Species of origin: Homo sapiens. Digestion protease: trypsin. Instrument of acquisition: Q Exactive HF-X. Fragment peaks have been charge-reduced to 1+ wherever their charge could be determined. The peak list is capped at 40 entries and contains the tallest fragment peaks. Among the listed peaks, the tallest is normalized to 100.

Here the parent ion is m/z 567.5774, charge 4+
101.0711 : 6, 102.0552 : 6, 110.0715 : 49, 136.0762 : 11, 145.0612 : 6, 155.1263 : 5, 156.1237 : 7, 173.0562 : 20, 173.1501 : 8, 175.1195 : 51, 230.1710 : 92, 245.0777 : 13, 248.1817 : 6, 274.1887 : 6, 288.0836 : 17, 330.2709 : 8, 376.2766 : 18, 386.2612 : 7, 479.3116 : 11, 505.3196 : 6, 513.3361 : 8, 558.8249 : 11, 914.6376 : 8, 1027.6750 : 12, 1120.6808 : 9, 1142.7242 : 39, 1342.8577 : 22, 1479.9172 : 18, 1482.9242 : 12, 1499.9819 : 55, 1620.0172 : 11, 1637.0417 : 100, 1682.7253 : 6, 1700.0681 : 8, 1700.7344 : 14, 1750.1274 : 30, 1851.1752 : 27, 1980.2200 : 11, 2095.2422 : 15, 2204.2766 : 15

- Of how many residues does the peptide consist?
  It has 16 residues.

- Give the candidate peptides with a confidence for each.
  GDDETLHK[TMT6plex]NNALK[TMT6plex]VVR
Reliability: very high, 99%

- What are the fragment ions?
  102.0552 = imm E | 110.0715 = imm H | 145.0612 = a(2) | 173.0562 = b(2) | 175.1195 = y(1) | 230.1710 = tag ion | 245.0777 = internal DE | 274.1887 = y(2) | 288.0836 = b(3) | 914.6376 = y(6) | 1142.7242 = y(8) | 1499.9819 = y(9) | 1620.0172 = y(10)-NH3 | 1637.0417 = y(10) | 1750.1274 = y(11) | 1851.1752 = y(12) | 1980.2200 = y(13) | 2095.2422 = y(14)

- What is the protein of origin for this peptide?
  Myosin-10 (MYH10, P35580), residues 1099 to 1114.

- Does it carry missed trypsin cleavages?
  Missed sites: 2, after K8 and K13.

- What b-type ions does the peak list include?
  b2 and b3.

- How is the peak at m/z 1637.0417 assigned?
  The identity of the m/z 1637.0417 peak is y(10): the last 10 residues (HKNNALKVVR), charge 1+.